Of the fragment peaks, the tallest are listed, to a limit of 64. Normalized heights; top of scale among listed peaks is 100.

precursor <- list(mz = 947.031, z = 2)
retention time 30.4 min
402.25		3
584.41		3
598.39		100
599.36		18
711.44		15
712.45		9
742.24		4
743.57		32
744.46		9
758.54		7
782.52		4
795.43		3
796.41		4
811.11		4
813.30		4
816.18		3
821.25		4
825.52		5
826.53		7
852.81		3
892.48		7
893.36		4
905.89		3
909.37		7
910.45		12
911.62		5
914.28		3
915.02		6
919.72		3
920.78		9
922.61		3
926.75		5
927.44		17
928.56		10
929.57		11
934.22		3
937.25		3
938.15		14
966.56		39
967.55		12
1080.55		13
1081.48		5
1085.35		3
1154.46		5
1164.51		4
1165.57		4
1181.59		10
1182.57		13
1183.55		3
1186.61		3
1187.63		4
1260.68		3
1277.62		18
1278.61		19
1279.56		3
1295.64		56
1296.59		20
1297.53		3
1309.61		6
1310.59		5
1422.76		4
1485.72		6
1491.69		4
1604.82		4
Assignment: IQTQLQTNPSAIPVINR [confident, 99%]
Modified residues: none; Intensity explained: 73%; Source protein: Aminopeptidase (LOC111767504, A0A3Q2KXH2); Protein positions: 642-658; Taxon: Equus caballus; Neutral mass: 1892.047 Da; Order not fixed by the main ion series: I1-Q2, T3-Q4, P9-S10, P13-V14, N16-R17
Assigned peaks: 402.25 -> y3, 584.41 -> b5, 598.39 -> y5, 599.36 -> y5 isotope, 711.44 -> y6, 782.52 -> y7, 795.43 -> b7-H2O, 796.41 -> b7-NH3, 813.30 -> b7, 826.53 -> y15^2, 909.37 -> b8-H2O, 910.45 -> b8-NH3, 911.62 -> b8-NH3 isotope, 927.44 -> b8, 928.56 -> b8 isotope, 938.15 -> precursor-H2O^2, 966.56 -> y9, 967.55 -> y9 isotope, 1080.55 -> y10, 1081.48 -> y10 isotope, 1165.57 -> b11-NH3, 1181.59 -> y11, 1182.57 -> b11, 1183.55 -> b11 isotope, 1277.62 -> b12-H2O, 1278.61 -> b12-NH3, 1279.56 -> b12-NH3 isotope, 1295.64 -> b12, 1296.59 -> b12 isotope, 1309.61 -> y12, 1310.59 -> y12 isotope, 1422.76 -> y13, 1491.69 -> b14, 1604.82 -> b15

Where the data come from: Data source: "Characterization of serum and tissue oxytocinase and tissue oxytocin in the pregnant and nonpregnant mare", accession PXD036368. Source organism: Equus caballus. Enzyme: trypsin. Data were collected on Orbitrap Fusion. Fragments were measured at unit resolution, so match them within 0.5 m/z.